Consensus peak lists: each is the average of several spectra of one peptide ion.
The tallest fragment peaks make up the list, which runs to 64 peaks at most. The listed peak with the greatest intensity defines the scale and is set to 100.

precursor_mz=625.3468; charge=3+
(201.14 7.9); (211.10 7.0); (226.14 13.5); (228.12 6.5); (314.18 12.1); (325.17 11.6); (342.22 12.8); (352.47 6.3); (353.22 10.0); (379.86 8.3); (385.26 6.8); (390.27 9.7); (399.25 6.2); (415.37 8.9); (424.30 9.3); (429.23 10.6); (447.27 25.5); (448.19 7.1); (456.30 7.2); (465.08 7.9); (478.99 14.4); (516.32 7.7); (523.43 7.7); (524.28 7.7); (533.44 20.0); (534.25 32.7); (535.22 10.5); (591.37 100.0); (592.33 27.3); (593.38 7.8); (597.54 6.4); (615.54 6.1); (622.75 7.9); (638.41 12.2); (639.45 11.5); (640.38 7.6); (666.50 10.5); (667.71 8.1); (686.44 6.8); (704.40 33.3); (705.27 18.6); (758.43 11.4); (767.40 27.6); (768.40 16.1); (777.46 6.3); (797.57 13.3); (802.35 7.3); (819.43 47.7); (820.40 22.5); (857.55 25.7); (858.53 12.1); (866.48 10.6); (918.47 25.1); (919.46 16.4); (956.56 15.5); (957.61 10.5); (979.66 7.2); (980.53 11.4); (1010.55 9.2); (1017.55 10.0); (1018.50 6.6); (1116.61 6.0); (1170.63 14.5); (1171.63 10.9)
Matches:
1. GKPL[Label:13C(6)]MPQVVVDLGSGGTGR 0.99
Modifications: a heavy SILAC label on L4
Molecular formula: C74[13C]6H138N24O25S
Share of listed intensity explained: 64%
Bonds covered: 11 of 18
Protein match: Probable ABC transporter periplasmic-binding protein SapA (sapA, Q47622)
Location: 240-258
Residues the ladder does not order: G1-M5, G16-R19
Marked peaks:
* 390.27 = y4
* 447.27 = y5
* 534.25 = y6
* 591.37 = y7
* 704.40 = y8
* 819.43 = y9
* 918.47 = y10
* 1017.55 = y11
* 1116.61 = y12
* 622.75 = y13 2+
* 533.44 = b5
* 758.43 = b7
* 379.86 = b7 2+
* 857.55 = b8
* 956.56 = b9
* 478.99 = b9 2+
* 1170.63 = b11
* 686.44 = y8-H2O
* 385.26 = b4-NH3
* 429.23 = y5-H2O or b8 2+
* 448.19 = y5 M+1
* 535.22 = y6 M+1
* 592.33 = y7 M+1
* 705.27 = y8 M+1
* 820.40 = y9 M+1
* 858.53 = b8 M+1
* 919.46 = y10 M+1
* 957.61 = b9 M+1
* 1018.50 = y11 M+1
* 1171.63 = b11 M+1

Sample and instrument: Sample: Escherichia coli. The peptide ions were fragmented by HCD. Fragment m/z values are accurate only to about 0.5.